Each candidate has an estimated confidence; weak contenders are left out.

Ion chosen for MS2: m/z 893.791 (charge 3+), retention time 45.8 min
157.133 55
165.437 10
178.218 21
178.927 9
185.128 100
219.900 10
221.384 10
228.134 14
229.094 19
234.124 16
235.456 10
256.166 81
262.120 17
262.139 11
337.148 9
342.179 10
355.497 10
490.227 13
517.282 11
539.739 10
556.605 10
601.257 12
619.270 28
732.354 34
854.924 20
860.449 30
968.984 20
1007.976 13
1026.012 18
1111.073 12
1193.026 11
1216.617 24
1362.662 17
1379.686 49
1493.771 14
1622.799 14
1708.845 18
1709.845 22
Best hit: LAAINFNNLSEIYNELKIENNDK
Probability: 0.90
Mods: none; Formula: C118H187N31O40; Calculated mass: 2678.3552 Da; Protein: Uncharacterized protein (Fjoh_3420, A5FEC9); Organism: Flavobacterium johnsoniae; Order taken from the database: L1-A2, I4-L9, S10-I12, N14-L16, D22-K23
Marked peaks: 262.14 = y2, 490.23 = y4, 619.27 = y5, 732.35 = y6, 860.45 = y7, 1216.62 = y10, 1379.69 = y11, 1708.85 = y14, 854.92 = y14^2, 185.13 = b2, 256.17 = b3, 601.26 = y5-H2O, 1362.66 = y11-NH3, 157.13 = a2, 228.13 = internal IN, 229.09 = internal NN, 234.12 = internal NF-CO, 262.12 = internal NF, 342.18 = internal NNL, 1709.85 = y14 13C

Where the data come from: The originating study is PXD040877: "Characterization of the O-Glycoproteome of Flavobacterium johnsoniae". Source species: Flavobacterium johnsoniae UW101. Sample details: strain: UW101; extract: SDS-PAGE gel bands, trypsin digest. Digestion was done with trypsin. For these measurements the instrument was Orbitrap Fusion Lumos.